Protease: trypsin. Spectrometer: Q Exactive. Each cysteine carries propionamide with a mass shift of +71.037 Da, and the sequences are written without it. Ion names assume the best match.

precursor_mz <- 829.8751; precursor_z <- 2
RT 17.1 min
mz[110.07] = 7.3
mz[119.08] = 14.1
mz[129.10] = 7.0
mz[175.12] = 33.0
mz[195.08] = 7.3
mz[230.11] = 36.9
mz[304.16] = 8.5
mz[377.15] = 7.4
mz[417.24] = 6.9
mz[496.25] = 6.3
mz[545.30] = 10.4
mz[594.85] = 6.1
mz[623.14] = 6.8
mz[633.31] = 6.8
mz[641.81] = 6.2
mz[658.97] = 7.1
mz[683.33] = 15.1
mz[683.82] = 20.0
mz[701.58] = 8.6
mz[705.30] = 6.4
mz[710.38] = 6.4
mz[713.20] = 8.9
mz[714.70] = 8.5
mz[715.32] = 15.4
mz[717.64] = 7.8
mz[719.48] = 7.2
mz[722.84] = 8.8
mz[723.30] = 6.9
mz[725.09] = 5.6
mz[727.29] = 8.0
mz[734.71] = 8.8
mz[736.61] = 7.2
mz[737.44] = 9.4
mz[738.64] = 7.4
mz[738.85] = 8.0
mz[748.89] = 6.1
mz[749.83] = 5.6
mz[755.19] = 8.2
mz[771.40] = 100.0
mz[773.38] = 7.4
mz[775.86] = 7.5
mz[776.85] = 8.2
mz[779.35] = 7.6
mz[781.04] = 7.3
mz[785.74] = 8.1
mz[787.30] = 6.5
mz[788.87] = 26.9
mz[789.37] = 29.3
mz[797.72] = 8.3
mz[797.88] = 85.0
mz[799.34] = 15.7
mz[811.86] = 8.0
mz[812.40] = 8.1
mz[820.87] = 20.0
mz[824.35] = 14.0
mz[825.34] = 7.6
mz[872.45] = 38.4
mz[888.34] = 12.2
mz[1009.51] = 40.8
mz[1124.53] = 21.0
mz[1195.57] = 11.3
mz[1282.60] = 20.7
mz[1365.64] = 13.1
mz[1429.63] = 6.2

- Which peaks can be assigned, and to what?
  y1 175.12, y2 304.16, y3 417.24, y4 545.30, y6 771.40, y7 872.45, y8 1009.51, y9 1124.53, y10 1195.57, y11 1282.60, y11++ 641.81, y12 1429.63, y12++ 715.32, y13++ 779.35, b2 230.11, b3 377.15, b7 787.30, b8 888.34, y8-H2O++ 496.25, y12-CH4SO 1365.64, y12-CH4SO++ 683.33, b7-CH4SO 723.30, b8-CH4SO 824.35, prec-CH4SO++ 797.88, prec-H2O++ 820.87, immonium H 110.07, y12-CH4SO++ M+1 683.82

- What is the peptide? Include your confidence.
  TQM(ox)SADHTPEQIER
Match confidence: 99%

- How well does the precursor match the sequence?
  theoretical_mz=829.8756; error=-0.6 ppm.

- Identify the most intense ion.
  The ion observed at m/z 771.40 is y6. It represents the last 6 residues (PEQIER), charge 1+.

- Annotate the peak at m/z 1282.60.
  m/z 1282.60 corresponds to y11, i.e. the last 11 residues (SADHTPEQIER), charge 1+.

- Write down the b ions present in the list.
  b2, b3, b7 and b8.